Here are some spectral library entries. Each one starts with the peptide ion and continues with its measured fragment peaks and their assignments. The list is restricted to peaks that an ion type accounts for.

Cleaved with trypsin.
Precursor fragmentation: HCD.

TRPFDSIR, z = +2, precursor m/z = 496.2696
112.087: 9 (immonium R-17)
120.081: 13 (immonium F)
158.093: 20 (y1-17)
173.130: 7 (internal SI-28)
175.120: 65 (y1)
183.114: 15 (internal SI-18)
201.124: 28 (internal SI)
241.131: 63 (b2-17)
258.155: 27 (b2)
360.157: 10 (internal PFD)
367.697: 17 (y6(2+))
375.237: 51 (y3)
490.264: 9 (y4)
617.306: 42 (b5)
637.333: 11 (y5)
686.330: 7 (b6-18)
704.339: 29 (b6)
717.362: 7 (y6-17)
734.386: 100 (y6)
789.428: 17 (a7)
817.430: 9 (b7)
How sure: 99%

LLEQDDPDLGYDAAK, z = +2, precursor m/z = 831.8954
129.103: 11 (y1-18)
130.087: 5 (y1-17)
136.076: 8 (immonium Y)
147.113: 14 (y1)
199.181: 85 (a2)
200.141: 3 (y2-18)
213.087: 11 (internal DP)
215.140: 4 (internal LE-28)
218.151: 12 (y2)
227.176: 55 (b2)
240.099: 31 (internal EQ-18)
243.136: 10 (internal LE)
244.094: 4 (internal QD)
258.109: 11 (internal EQ)
289.188: 13 (y3)
326.173: 4 (internal PDL)
328.116: 3 (internal DDP)
336.121: 3 (internal GYD)
355.125: 16 (internal EQD-18)
356.218: 8 (b3)
359.122: 7 (internal QDD)
371.195: 4 (internal LEQ)
373.138: 4 (internal EQD)
383.195: 3 (internal PDLG)
404.215: 19 (y4)
475.240: 9 (y9(2+))
488.164: 3 (internal EQDD)
546.258: 3 (internal PDLGY)
567.280: 10 (y5)
624.301: 45 (y6)
645.291: 5 (y12-18(2+))
661.282: 10 (internal PDLGYD)
714.329: 4 (b6)
737.386: 29 (y7)
852.414: 10 (y8)
931.456: 5 (y9-18)
949.465: 100 (y9)
1064.493: 21 (y10)
1179.520: 26 (y11)
1289.568: 4 (y12-18)
1290.557: 16 (y12-17)
1307.576: 10 (y12)
1436.622: 13 (y13)
How sure: 99%

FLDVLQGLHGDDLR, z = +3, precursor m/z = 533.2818
110.072: 7 (immonium H)
120.081: 100 (immonium F)
175.120: 10 (y1)
187.109: 12 (internal DV-28)
201.124: 3 (internal LD-28)
214.158: 1 (internal LQ-28)
215.103: 11 (internal DV)
229.120: 3 (internal LD)
233.166: 36 (a2)
242.151: 5 (internal LQ)
261.161: 6 (b2)
288.204: 38 (y2)
299.174: 3 (internal LQG)
328.188: 4 (internal LDV)
341.222: 2 (internal VLQ)
356.671: 5 (y6(2+))
376.192: 5 (b3)
403.234: 4 (y3)
425.140: 5 (internal HGDD)
441.727: 4 (y8(2+))
496.753: 4 (y9-18(2+))
497.244: 8 (y9-17(2+))
505.757: 2 (y9(2+))
562.299: 6 (y10(2+))
575.277: 10 (y5)
611.834: 2 (y11(2+))
669.349: 5 (y12(2+))
712.338: 14 (y6)
725.887: 2 (y13(2+))
825.430: 4 (y7)
882.445: 19 (y8)
993.487: 5 (y9-17)
1010.505: 8 (y9)
1123.595: 4 (y10)
How sure: 99%